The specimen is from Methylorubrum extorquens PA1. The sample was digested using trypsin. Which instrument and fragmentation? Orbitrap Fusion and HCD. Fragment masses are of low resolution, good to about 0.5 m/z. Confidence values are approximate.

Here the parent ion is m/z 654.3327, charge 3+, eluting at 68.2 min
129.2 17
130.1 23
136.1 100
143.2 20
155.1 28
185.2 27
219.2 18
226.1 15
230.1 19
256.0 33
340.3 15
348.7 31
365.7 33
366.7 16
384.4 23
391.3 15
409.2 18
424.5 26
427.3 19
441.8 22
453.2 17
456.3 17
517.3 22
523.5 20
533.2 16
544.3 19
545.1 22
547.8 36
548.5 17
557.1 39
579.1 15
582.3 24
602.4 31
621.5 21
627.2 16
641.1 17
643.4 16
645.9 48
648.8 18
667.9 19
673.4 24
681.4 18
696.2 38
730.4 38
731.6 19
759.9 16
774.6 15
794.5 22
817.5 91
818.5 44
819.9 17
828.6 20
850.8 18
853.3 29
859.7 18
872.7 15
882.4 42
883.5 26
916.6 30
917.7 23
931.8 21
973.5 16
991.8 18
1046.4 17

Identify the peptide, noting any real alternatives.
RVPDNNADYVSPLEMLK - 0.99

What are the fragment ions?
y3	391.3
y6	730.4
y6^2+	365.7
y7	817.5
y7^2+	409.2
y8	916.6
y15^2+	853.3
b5	582.3
b6	696.2
b6^2+	348.7
b7^2+	384.4
b8	882.4
b8^2+	441.8
b9^2+	523.5
y1-NH3	130.1
imm(Y)	136.1
y6 M+1	731.6
y7 M+1	818.5
b8 M+1	883.5

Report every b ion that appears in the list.
b5, b6, b7, b8 and b9.

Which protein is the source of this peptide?
DNA starvation/stationary phase protection protein (KEC54_27210, A0A1P8QMF8), residues 101 to 117; the same sequence is also encoded elsewhere (other genes: 1).